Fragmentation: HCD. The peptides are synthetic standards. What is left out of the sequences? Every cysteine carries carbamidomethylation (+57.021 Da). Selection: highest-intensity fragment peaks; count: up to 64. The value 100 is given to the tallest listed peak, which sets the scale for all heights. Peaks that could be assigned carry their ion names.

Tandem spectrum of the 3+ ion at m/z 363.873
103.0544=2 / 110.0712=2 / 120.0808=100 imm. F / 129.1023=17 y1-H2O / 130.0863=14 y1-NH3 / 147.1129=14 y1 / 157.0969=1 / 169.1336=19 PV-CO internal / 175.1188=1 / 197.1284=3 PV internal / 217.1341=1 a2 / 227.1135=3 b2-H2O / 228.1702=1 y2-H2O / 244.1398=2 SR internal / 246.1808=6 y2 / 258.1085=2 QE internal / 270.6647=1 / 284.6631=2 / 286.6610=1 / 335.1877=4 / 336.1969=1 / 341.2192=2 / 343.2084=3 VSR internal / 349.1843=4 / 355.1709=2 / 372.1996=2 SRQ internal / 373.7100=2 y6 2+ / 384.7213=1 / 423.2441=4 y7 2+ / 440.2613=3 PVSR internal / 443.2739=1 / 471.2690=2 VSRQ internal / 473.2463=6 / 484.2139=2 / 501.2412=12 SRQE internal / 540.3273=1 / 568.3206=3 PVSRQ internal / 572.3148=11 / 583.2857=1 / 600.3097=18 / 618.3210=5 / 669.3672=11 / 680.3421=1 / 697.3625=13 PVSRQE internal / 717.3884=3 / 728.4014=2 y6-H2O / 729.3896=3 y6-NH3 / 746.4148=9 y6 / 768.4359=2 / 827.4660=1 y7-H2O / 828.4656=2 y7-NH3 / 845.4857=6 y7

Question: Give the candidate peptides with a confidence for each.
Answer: FPVSRQEVK
Probability correct: 98%

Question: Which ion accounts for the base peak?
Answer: At m/z 120.0808: imm. F, corresponding to the immonium ion of phenylalanine.